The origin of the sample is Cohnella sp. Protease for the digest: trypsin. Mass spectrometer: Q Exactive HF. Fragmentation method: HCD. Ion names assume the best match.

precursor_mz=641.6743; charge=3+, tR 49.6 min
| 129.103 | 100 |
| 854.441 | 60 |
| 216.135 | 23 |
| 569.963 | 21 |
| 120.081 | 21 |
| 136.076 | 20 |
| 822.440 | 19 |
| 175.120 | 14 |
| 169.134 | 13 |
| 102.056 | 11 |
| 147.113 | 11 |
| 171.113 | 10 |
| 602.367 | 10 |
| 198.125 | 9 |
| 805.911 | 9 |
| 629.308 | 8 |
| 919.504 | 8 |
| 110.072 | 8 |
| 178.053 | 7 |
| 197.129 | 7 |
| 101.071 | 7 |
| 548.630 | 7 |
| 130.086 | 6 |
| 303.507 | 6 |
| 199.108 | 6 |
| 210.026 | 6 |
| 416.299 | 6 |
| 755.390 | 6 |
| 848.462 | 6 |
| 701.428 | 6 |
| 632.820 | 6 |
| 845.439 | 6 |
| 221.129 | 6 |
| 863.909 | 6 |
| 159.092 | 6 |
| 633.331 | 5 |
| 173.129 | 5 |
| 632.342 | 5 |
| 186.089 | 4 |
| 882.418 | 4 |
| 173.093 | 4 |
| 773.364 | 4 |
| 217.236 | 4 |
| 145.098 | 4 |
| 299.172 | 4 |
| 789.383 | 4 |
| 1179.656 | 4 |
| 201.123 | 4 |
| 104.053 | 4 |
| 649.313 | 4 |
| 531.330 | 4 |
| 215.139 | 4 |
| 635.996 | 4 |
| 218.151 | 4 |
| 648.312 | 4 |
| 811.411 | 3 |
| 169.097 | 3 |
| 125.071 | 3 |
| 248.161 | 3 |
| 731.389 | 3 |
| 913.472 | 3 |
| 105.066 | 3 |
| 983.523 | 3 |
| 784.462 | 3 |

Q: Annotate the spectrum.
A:
| m/z | ion |
|---|---|
| 102.056 | immonium E |
| 104.053 | immonium M |
| 120.081 | immonium F |
| 175.120 | y1 |
| 198.125 | b2-18 |
| 199.108 | b2-17 |
| 216.135 | b2 |
| 416.299 | y3 |
| 531.330 | y4 |
| 569.963 | y15^3+ |
| 602.367 | y5 |
| 635.996 | precursor-17^3+ |
| 701.428 | y6 |
| 755.390 | y13^2+ |
| 805.911 | y14^2+ |
| 822.440 | y15-64^2+ |
| 845.439 | y15-18^2+ |
| 848.462 | y7 |
| 854.441 | y15^2+ |
| 919.504 | y8 |
| 1179.656 | y10 |

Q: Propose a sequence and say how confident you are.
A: SKPTNSEFIAM(+15.99)VADKLR - 99%